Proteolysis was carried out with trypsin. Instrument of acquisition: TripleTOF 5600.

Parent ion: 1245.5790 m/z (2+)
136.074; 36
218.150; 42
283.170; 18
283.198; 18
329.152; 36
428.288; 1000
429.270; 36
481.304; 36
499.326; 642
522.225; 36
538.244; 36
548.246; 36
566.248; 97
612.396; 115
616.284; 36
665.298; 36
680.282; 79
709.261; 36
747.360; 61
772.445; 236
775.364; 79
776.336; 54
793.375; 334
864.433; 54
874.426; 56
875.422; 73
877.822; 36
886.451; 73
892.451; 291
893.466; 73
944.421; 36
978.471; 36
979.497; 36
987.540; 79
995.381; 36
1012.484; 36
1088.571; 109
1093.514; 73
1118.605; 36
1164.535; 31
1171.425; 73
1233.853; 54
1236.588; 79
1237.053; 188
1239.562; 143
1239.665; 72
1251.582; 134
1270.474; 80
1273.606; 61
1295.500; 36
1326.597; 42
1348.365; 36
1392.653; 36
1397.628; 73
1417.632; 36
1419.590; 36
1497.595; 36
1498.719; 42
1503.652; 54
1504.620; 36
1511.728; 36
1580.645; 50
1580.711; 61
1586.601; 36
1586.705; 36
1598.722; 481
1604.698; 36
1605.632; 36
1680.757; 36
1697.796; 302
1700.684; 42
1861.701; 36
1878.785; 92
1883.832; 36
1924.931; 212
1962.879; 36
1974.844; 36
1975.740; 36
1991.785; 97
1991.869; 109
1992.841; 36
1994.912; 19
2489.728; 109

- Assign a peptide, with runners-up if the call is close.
  * YTSDVNIVSNASC(triox)TTNC(cam)LAPLAK - 0.90

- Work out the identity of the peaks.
  y2 = 218.150; y4 = 428.288; y5 = 499.326; y6 = 612.396; y7 = 772.445; y9 = 987.540; y10 = 1088.571; y11 = 1239.562; y12 = 1326.597; y13 = 1397.628; y15 = 1598.722; y16 = 1697.796; y18 = 1924.931; y19²⁺ = 1012.484; b5 = 566.248; b6 = 680.282; b7 = 793.375; b8 = 892.451; b10 = 1093.514; b11 = 1164.535; b12 = 1251.582; b14 = 1503.652; b15 = 1604.698; b17 = 1878.785; b18 = 1991.869; y15-H2O = 1580.711; y16-NH3 = 1680.757; b7-H2O = 775.364; b7-NH3 = 776.336; b8-H2O = 874.426; b8-NH3 = 875.422; b16-H2O = 1700.684; b17-NH3 = 1861.701; b18-NH3 = 1974.844; precursor-H2O²⁺ = 1236.588; precursor-NH3²⁺ = 1237.053; imm(Y) = 136.074